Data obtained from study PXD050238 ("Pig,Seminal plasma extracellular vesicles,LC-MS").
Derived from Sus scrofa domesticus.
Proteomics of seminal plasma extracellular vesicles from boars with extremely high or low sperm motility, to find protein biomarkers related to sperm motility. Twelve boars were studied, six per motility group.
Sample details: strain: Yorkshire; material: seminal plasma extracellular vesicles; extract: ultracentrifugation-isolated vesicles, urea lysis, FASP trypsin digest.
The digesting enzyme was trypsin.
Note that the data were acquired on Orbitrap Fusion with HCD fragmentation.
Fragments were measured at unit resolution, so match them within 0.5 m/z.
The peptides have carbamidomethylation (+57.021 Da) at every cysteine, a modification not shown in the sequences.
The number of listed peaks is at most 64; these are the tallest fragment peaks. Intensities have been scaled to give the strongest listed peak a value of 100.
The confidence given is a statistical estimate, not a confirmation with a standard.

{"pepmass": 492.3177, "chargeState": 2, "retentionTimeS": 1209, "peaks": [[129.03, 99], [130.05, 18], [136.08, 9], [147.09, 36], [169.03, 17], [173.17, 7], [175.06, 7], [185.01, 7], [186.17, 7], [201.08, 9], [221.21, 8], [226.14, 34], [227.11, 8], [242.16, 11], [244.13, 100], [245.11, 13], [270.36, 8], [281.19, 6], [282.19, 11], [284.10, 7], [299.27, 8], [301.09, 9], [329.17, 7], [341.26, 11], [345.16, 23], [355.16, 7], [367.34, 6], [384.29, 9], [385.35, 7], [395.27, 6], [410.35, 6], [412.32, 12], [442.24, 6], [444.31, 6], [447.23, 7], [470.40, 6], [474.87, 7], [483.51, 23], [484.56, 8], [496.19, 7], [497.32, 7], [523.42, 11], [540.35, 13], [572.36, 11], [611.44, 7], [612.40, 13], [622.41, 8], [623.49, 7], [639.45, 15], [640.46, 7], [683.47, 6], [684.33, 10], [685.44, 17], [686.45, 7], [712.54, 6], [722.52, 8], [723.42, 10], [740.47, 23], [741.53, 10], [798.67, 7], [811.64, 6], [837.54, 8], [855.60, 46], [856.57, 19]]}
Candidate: KGLLQVTPK
Match confidence: 0.99
Molecular formula: C45H82N12O12 | Monoisotopic mass: 982.6175 Da | Error: +3.4 ppm | Intensity explained: 69% | Order taken from the database: none
Annotation: 129.03 (y1-H2O) | 147.09 (y1) | 169.03 (b2-NH3) | 186.17 (b2) | 226.14 (y2-H2O) | 244.13 (y2) | 281.19 (b3-H2O) | 282.19 (b3-NH3) | 299.27 (b3) | 345.16 (y3) | 384.29 (a4) | 395.27 (b4-NH3) | 412.32 (b4) | 444.31 (y4) | 483.51 (prec-H2O^2+) | 523.42 (b5-NH3) | 540.35 (b5) | 572.36 (y5) | 611.44 (a6) | 622.41 (b6-NH3) | 639.45 (b6) | 640.46 (b6 isotope) | 685.44 (y6) | 686.45 (y6 isotope) | 722.52 (b7-H2O) | 723.42 (b7-NH3) | 740.47 (b7) | 741.53 (b7 isotope) | 855.60 (y8) | 856.57 (y8 isotope)